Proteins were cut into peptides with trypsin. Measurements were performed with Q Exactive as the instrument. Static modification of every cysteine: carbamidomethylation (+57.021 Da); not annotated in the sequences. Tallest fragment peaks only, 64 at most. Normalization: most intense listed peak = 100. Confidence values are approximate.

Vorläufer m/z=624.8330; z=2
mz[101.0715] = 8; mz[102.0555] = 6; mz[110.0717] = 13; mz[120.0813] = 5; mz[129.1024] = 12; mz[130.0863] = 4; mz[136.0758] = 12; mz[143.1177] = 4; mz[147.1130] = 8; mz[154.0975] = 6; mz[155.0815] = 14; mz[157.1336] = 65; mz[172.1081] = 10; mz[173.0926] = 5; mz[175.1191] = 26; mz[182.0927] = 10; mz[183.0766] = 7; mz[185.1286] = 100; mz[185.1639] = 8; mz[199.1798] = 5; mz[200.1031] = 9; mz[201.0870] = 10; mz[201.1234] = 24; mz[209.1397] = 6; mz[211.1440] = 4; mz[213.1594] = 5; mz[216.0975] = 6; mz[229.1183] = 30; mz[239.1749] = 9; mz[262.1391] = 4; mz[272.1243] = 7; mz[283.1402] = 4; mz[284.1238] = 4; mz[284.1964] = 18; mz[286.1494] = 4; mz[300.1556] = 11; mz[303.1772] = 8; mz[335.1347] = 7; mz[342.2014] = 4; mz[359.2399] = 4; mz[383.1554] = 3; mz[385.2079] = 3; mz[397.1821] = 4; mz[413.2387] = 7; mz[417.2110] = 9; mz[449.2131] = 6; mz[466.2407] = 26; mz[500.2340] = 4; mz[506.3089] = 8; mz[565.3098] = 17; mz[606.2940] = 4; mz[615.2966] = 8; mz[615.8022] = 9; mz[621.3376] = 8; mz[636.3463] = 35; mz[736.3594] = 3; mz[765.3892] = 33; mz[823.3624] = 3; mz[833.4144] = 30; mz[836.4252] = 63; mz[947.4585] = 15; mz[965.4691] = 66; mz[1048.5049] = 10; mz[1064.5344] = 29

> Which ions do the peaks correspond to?
175.1191: y1, 303.1772: y2, 466.2407: y3, 565.3098: y4, 636.3463: y5, 765.3892: y6, 836.4252: y7, 965.4691: y8, 1064.5344: y9, 185.1286: b2, 284.1964: b3, 413.2387: b4, 286.1494: y2-NH3, 449.2131: y3-NH3, 947.4585: y8-H2O, 157.1336: a2, 173.0926: internal-EA-CO, 183.0766: internal-EA-H2O, 185.1639: internal-LV-CO, 201.0870: internal-EA, 201.1234: internal-VE-CO, 213.1594: internal-LV, 229.1183: internal-VE, 272.1243: internal-AEA, 300.1556: internal-VEA, 342.2014: internal-LVE, 101.0715: Imm-Q, 102.0555: Imm-E, 136.0758: Imm-Y

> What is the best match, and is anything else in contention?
{"ALVEAEAVYQR": "confident, 99%"}
Further peaks fit a co-eluting peptide: QATNPDDFALR/2 at m/z 624.30, with 200.1031: b2, 359.2399: y3, 506.3089: y4, 621.3376: y5, 736.3594: y6, 833.4144: y7, 1048.5049: y9